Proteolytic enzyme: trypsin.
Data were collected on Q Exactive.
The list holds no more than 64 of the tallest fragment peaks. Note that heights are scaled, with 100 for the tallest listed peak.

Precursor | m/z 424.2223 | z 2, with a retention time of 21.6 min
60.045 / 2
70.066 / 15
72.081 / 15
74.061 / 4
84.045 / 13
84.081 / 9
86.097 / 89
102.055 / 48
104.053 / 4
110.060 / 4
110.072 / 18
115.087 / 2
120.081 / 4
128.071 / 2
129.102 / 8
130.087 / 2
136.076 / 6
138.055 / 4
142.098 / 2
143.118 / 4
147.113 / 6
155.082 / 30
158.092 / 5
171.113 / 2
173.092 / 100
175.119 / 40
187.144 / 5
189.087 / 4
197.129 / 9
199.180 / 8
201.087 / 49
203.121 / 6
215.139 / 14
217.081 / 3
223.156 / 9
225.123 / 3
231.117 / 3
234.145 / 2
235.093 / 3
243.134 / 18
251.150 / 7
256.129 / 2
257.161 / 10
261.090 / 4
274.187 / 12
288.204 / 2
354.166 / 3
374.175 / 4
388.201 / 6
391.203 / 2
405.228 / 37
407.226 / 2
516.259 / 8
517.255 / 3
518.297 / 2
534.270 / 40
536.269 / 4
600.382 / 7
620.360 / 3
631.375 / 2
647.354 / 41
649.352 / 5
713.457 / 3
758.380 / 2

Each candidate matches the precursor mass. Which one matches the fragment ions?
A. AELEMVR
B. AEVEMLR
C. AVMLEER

Answer: A
Number of matched b and y ions: 6 for A, 4 for B and 2 for C.

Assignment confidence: 99%
Fragment ions: 72.08 [imm. V], 84.05 [imm. E-H2O], 86.10 [imm. L/I], 102.06 [imm. E], 104.05 [imm. M], 158.09 [y1-NH3], 173.09 [a2], 175.12 [y1], 201.09 [b2], 203.12 [MV-CO internal], 215.14 [EL-CO internal], 225.12 [EL-H2O internal], 231.12 [MV internal], 243.13 [EL internal], 257.16 [y2-NH3], 261.09 [EM internal], 274.19 [y2], 374.18 [LEM internal], 388.20 [y3-NH3], 405.23 [y3], 516.26 [y4-H2O], 534.27 [y4], 647.35 [y5], 758.38 [y6-H2O]